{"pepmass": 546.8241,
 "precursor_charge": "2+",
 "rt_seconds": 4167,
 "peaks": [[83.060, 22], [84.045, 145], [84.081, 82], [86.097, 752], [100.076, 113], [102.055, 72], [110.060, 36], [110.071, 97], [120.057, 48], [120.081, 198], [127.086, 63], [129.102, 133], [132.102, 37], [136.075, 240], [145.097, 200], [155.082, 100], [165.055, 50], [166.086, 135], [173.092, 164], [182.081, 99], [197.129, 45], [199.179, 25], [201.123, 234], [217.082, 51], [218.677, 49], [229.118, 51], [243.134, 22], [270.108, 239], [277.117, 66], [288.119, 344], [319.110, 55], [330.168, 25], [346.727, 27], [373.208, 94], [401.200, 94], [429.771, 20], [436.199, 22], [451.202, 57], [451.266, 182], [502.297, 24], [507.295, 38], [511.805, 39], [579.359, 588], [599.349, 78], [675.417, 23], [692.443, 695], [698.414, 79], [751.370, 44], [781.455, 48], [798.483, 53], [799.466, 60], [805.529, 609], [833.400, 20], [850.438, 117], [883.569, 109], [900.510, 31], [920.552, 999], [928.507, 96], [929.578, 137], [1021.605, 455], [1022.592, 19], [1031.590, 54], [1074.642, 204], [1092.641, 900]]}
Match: ATDLLKRLY
Assignment confidence: 99%
Modified residues: none; Elemental formula: C50H85N13O14; Precursor error: -0.2 ppm; Matched intensity: 74%; Protein's organism: Homo sapiens; Residues whose order the peaks leave open: none
Fragment annotation: 84.081 = K-NH3 immonium, 86.097 = L/I immonium, 136.075 = Y immonium, 145.097 = a2, 155.082 = b2-H2O, 173.092 = b2, 182.081 = y1, 201.123 = DL-CO internal, 217.082 = TD internal, 229.118 = DL internal, 270.108 = b3-H2O, 288.119 = b3, 330.168 = TDL internal, 346.727 = y5 2+, 373.208 = a4, 401.200 = b4, 451.266 = y3, 502.297 = y8-H2O 2+, 579.359 = y4, 675.417 = y5-NH3, 692.443 = y5, 781.455 = b7-NH3, 798.483 = b7, 805.529 = y6, 920.552 = y7, 1021.605 = y8, 1092.641 = p

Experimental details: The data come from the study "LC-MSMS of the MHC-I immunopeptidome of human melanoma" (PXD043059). Organism(s): Homo sapiens. Conditions of this sample: extract: MHC class I immunoprecipitated peptides. The peptides were not produced by a protease digestion step. The mass spectrometer was orbitrap.